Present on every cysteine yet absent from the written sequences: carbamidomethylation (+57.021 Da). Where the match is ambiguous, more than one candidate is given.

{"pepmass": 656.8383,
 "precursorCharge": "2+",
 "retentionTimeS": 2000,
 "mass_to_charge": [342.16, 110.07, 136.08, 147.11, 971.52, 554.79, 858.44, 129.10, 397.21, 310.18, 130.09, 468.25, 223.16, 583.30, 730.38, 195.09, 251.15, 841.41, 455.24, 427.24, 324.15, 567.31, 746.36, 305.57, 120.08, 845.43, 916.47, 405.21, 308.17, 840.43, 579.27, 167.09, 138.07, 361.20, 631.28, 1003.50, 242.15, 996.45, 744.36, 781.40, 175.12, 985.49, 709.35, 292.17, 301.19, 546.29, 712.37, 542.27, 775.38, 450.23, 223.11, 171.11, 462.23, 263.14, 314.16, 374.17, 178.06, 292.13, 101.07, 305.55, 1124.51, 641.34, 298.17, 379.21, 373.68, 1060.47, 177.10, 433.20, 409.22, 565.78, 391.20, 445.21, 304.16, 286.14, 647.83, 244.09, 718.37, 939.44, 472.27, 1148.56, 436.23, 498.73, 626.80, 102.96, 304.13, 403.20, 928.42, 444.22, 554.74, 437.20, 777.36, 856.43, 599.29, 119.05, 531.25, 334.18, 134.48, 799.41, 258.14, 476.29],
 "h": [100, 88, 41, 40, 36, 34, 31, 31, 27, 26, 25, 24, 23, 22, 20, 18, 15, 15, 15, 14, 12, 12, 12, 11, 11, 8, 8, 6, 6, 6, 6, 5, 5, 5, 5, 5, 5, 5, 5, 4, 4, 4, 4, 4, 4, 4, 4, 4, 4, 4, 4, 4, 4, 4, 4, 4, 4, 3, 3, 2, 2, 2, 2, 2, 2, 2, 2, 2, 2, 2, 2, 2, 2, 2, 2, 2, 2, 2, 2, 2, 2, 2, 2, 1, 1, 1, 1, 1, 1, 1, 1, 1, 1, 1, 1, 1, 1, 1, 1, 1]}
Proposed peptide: FGHIQYVASYK
Confidence: 0.99
Modified residues: none
Monoisotopic mass: 1311.6612 Da
Explained intensity: 86%
Cleavages seen: 9 of 10
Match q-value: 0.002
Protein match: Lactadherin (Mfge8, P21956)
Precursor neutral mass: 1311.662 Da
Termini: one end was not made by the enzyme
Residues the ladder does not order: F1-G2
Labelled peaks:
147.11  y1+
310.18  y2+
397.21  y3+
468.25  y4+
567.31  y5+
730.38  y6+
858.44  y7+
971.52  y8+
554.79  y9++
342.16  b3+
455.24  b4+
583.30  b5+
746.36  b6+
373.68  b6++
845.43  b7+
916.47  b8+
1003.50  b9+
129.10  y1-H2O+
130.09  y1-NH3+
292.17  y2-H2O+
450.23  y4-H2O+
840.43  y7-H2O+
841.41  y7-NH3+
324.15  b3-H2O+
985.49  b9-H2O+
1148.56  b10-H2O+
177.10  a2+
314.16  a3+
427.24  a4+
718.37  a6+
647.83  precursor-H2O++
167.09  internal GH-CO
171.11  internal VA
195.09  internal GH
223.16  internal HI-CO
242.15  internal IQ
251.15  internal HI
258.14  internal VAS
263.14  internal YV
292.13  internal QY
308.17  internal GHI
334.18  internal YVA
379.21  internal HIQ
391.20  internal QYV
405.21  internal IQY
436.23  internal GHIQ
462.23  internal QYVA
542.27  internal HIQY
101.07  immonium Q
110.07  immonium H
120.08  immonium F
136.08  immonium Y

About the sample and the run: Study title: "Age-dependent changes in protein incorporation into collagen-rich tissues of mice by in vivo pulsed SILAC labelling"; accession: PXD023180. The sample material stems from Mus musculus. Recorded for this sample: treatment: pulsed SILAC heavy lysine diet. The digesting enzyme was trypsin. Acquired with HCD fragmentation.